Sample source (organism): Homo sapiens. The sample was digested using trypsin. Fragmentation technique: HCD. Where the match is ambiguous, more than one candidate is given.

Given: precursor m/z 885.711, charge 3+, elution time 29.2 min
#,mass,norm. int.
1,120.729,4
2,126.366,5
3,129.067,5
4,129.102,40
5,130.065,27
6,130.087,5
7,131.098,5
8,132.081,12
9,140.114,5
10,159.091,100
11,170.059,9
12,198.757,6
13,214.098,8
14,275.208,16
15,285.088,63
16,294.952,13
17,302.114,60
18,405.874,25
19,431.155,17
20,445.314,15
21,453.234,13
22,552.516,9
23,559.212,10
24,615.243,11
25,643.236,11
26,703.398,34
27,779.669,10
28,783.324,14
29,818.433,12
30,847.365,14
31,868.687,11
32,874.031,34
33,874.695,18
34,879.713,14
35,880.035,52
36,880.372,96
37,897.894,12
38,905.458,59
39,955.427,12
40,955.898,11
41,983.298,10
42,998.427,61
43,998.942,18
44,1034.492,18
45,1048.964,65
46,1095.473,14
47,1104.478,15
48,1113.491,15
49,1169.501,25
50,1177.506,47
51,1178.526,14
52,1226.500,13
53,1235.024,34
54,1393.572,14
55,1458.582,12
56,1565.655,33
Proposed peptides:
1. WDEQTSNTKGDDDEESDEEAVKK - secure, 99%
Modified residues: none
Monoisotopic mass: 2654.1104 Da
Explained intensity: 69%
Bond coverage: 15 of 22
Ion assignments: 159.091 is imm. W, 880.372 is p-NH3 3+ M+1, 1048.964 is y(19) 2+, 998.427 is y(18) 2+, 302.114 is b(2), 905.458 is y(8), 880.035 is p-NH3 3+, 1177.506 is y(21) 2+, 129.102 is y(1)-H2O, 1235.024 is y(22) 2+, 703.398 is y(6), 1565.655 is y(14), 1034.492 is y(9), 431.155 is b(3), 275.208 is y(2), 445.314 is y(4), 1104.478 is y(20)-NH3 2+, 783.324 is y(14) 2+, 879.713 is p-H2O 3+, 1393.572 is y(12), 847.365 is y(15) 2+, 453.234 is y(8) 2+, 1226.500 is y(22)-NH3 2+, 897.894 is y(16) 2+, 818.433 is y(7), 643.236 is b(5)-NH3, 559.212 is b(4), 130.087 is y(1)-NH3